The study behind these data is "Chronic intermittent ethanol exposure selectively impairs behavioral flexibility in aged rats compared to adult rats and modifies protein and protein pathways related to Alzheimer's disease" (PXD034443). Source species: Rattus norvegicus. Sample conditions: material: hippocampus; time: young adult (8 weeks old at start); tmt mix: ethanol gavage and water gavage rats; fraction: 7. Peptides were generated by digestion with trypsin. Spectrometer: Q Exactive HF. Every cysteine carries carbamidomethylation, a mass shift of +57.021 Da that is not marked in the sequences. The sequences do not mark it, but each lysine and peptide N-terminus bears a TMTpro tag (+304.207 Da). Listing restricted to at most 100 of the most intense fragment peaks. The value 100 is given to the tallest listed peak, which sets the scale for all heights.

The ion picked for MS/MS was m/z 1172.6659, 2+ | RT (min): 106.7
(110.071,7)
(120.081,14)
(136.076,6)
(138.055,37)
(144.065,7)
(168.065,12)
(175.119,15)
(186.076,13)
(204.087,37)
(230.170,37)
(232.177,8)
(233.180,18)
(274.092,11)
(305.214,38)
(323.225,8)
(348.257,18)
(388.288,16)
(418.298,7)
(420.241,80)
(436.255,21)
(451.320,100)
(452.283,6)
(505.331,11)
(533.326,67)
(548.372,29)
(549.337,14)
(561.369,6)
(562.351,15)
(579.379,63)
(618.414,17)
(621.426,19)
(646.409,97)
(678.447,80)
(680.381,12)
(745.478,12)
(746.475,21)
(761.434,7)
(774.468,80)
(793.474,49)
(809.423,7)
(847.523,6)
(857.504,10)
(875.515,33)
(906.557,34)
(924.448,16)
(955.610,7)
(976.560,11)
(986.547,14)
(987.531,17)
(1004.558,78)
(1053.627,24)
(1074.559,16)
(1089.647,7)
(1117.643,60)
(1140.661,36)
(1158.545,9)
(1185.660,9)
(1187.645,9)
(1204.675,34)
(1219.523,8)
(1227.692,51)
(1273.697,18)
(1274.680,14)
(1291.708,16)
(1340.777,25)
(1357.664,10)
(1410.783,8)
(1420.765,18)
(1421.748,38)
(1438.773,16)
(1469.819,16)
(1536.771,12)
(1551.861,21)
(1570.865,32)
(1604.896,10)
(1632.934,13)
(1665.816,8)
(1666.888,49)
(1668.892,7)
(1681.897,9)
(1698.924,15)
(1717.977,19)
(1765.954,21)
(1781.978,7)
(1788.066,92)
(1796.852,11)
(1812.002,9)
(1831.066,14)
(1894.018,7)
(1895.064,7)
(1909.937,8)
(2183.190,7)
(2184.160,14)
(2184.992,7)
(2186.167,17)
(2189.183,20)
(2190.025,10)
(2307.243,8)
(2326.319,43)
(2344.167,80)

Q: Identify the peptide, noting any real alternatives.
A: DLLQTELSSFLDVQK
Confidence: secure
Other candidates: none close

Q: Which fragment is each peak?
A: 451.320 y1, 579.379 y2, 678.447 y3, 793.474 y4, 906.557 y5, 1053.627 y6, 1140.661 y7, 1227.692 y8, 1340.777 y9, 1469.819 y10, 1570.865 y11, 1698.924 y12, 1812.002 y13, 420.241 b1, 533.326 b2, 646.409 b3, 774.468 b4, 875.515 b5, 1004.558 b6, 1117.643 b7, 1204.675 b8, 1291.708 b9, 1438.773 b10, 1551.861 b11, 1666.888 b12, 1765.954 b13, 1894.018 b14, 561.369 y2-H2O, 562.351 y2-NH3, 1681.897 y12-NH3, 857.504 b5-H2O, 986.547 b6-H2O, 987.531 b6-NH3, 1187.645 b8-NH3, 1273.697 b9-H2O, 1274.680 b9-NH3, 1420.765 b10-H2O, 1421.748 b10-NH3, 505.331 a2, 618.414 a3, 746.475 a4, 847.523 a5, 976.560 a6, 1089.647 a7, 1410.783 a10, 120.081 immonium F, 305.214 cleaved tag

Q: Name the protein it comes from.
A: Protein S100-A1 (S100a1, P35467), residues 36 to 50.

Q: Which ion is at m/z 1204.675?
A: The ion observed at m/z 1204.675 is b8. It represents the first 8 residues (DLLQTELS), charge 1+.